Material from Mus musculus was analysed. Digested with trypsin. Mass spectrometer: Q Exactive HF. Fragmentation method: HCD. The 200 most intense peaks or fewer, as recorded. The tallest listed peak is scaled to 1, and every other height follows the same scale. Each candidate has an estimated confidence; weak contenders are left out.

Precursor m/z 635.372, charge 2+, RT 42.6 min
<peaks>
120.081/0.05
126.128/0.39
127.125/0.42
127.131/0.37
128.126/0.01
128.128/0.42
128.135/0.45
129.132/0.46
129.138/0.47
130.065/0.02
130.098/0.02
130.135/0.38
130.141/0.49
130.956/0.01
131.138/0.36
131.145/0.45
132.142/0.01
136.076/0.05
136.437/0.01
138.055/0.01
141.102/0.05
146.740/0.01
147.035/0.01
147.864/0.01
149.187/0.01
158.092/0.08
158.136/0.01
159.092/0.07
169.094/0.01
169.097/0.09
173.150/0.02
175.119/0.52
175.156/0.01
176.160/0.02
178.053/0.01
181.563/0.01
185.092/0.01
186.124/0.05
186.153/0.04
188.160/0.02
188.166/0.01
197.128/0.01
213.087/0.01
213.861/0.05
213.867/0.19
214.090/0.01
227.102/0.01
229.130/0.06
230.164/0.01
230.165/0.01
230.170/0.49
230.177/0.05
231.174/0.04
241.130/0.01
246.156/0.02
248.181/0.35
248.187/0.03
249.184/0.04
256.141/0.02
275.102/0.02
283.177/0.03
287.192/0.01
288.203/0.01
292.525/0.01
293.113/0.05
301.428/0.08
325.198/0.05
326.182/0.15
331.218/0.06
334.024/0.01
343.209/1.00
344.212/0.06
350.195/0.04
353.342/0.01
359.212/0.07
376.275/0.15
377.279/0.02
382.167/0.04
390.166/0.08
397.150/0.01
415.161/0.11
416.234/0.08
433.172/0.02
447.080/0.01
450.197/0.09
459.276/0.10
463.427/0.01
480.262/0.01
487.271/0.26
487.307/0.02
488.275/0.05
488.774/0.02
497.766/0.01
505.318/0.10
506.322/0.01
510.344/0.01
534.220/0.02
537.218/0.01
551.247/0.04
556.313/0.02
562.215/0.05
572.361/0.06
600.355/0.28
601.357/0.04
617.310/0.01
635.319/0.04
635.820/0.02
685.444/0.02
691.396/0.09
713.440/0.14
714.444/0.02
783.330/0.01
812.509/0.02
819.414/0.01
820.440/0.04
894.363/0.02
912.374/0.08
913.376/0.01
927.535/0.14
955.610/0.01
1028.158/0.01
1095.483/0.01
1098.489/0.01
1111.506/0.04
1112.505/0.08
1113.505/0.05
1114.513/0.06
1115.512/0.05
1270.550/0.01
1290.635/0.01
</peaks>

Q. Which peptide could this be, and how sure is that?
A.
1) (tmt)-EGAIIVDPAR, 99%

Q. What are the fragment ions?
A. 175.12 is y1+, 246.16 is y2+, 343.21 is y3+, 359.21 is b1+, 416.23 is b2+, 487.27 is b3+, 600.36 is b4+, 713.44 is b5+, 812.51 is b6+, 927.54 is b7+, 158.09 is y1-NH3+, 229.13 is y2-NH3+, 325.20 is y3-H2O+, 326.18 is y3-NH3+, 331.22 is a1+, 459.28 is a3+, 572.36 is a4+, 685.44 is a5+, 141.10 is internal PA-CO, 169.10 is internal PA, 185.09 is internal DP-CO, 213.09 is internal DP, 230.17 is whole tag, 126.13 is tag reporter, 127.13 is tag reporter, 127.13 is tag reporter, 128.13 is tag reporter, 128.13 is tag reporter, 128.14 is tag reporter, 129.13 is tag reporter, 129.14 is tag reporter, 130.14 is tag reporter, 130.14 is tag reporter, 131.14 is tag reporter, 131.15 is tag reporter, 132.14 is tag reporter isotope, 231.17 is whole tag isotope, 344.21 is y3+ isotope, 488.28 is b3+ isotope, 601.36 is b4+ isotope, 714.44 is b5+ isotope

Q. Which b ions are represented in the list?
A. b1, b2, b3, b4, b5, b6 and b7.

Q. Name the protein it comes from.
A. Protein unc-45 homolog A (Unc45a, Q99KD5), residues 280 to 289.

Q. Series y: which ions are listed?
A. y1, y2 and y3.